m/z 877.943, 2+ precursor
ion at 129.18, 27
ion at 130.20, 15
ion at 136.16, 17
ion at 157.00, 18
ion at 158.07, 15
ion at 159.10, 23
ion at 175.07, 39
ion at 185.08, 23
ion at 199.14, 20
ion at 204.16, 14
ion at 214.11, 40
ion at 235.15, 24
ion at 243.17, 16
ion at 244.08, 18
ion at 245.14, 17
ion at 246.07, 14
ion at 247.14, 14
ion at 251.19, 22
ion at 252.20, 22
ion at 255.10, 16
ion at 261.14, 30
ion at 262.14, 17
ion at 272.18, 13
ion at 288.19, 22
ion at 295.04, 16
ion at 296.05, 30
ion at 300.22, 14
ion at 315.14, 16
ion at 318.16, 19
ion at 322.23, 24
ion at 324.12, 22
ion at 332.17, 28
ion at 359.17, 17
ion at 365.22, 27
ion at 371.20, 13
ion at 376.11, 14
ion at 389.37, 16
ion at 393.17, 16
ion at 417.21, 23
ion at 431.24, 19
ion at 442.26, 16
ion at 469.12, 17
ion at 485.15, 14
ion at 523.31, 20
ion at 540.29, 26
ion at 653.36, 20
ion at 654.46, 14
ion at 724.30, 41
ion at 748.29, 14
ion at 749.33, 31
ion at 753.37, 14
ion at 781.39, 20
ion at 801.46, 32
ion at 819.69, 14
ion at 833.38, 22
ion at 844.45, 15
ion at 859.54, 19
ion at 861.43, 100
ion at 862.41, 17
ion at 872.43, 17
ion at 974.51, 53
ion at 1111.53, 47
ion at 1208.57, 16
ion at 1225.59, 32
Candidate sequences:
1) VGMEINHLHALFMSR, probability 99%
Elemental formula: C77H123N23O20S2; Monoisotopic mass: 1753.8756 Da; Share of listed intensity explained: 40%; Bonds covered: 13 of 14; Taxon: Homo sapiens; Observed mass: 1753.871 Da; Order taken from the database: V1-G2
Peak labels: 129.18: a2 | 157.00: b2 | 175.07: y1 | 262.14: y2 | 288.19: b3 | 376.11: y3-NH3 | 393.17: y3 | 417.21: b4 | 431.24: y7++ | 540.29: y4 | 653.36: y5 | 724.30: y6 | 753.37: a7 | 781.39: b7 | 861.43: y7 | 862.41: y7 isotope | 974.51: y8 | 1111.53: y9 | 1208.57: y10-NH3 | 1225.59: y10

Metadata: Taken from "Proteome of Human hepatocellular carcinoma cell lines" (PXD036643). The material is from Homo sapiens. Recorded for this sample: run type: fraction series; strain: HCCLM3; material: cultured cells; health: hepatocellular carcinoma; medium: DMEM with 10% fetal bovine serum; extract: whole-cell lysate tryptic peptides, high-pH reversed-phase fractionated; fraction: 1. Cleavage enzyme: trypsin. For these measurements the instrument was Q Exactive HF and fragmentation was done by HCD. The fragment scans are low resolution (about ±0.5 m/z).